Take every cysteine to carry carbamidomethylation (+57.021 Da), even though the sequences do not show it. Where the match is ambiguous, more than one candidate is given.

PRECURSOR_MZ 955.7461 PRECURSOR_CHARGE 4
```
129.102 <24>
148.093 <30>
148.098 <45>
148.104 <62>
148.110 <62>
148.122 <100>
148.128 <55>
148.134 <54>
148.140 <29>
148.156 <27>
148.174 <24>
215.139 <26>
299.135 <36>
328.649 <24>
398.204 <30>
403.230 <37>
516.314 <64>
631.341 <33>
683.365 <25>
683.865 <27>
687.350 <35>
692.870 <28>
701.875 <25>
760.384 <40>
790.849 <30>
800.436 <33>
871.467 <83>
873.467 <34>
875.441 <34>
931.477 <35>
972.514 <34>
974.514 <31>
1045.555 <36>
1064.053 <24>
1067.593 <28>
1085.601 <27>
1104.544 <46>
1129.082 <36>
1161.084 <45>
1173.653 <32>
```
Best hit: KAMLQDIATLTGGTVISEEIGM[Oxidation]ELEKATLEDLGQAK
Probability correct: 90%
PTMs: oxidation on M22; Elemental formula: C163H279N41O59S2; Calculated mass: 3818.9533 Da; Mass error: +0.5 ppm; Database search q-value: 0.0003; Species: Escherichia coli; Measured neutral mass: 3818.955 Da
Assigned peaks:
```
129.102 <24> y1-H2O
148.093 <30> n/a
148.098 <45> n/a
148.104 <62> n/a
148.110 <62> n/a
148.122 <100> n/a
148.128 <55> n/a
148.134 <54> n/a
148.140 <29> n/a
148.156 <27> n/a
148.174 <24> n/a
215.139 <26> internal TL
299.135 <36> n/a
328.649 <24> n/a
398.204 <30> n/a
403.230 <37> y4
516.314 <64> y5
631.341 <33> y6
683.365 <25> n/a
683.865 <27> n/a
687.350 <35> b6
692.870 <28> n/a
701.875 <25> n/a
760.384 <40> y7
790.849 <30> n/a
800.436 <33> b7
871.467 <83> b8
873.467 <34> y8
875.441 <34> n/a
931.477 <35> y17++
972.514 <34> b9
974.514 <31> y9
1045.555 <36> y10
1064.053 <24> n/a
1067.593 <28> b10-H2O
1085.601 <27> b10
1104.544 <46> n/a
1129.082 <36> n/a
1161.084 <45> n/a
1173.653 <32> y11
```

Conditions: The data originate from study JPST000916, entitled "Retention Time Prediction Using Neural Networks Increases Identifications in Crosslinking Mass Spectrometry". The sample originates from Escherichia coli. Sample conditions: material: Fanconi anaemia monoubiquitin ligase complex; extract: SCX fractionation; fraction: SCX 25 to 28. Proteins were cut into peptides with trypsin. Tandem mass spectra were obtained on Q Exactive.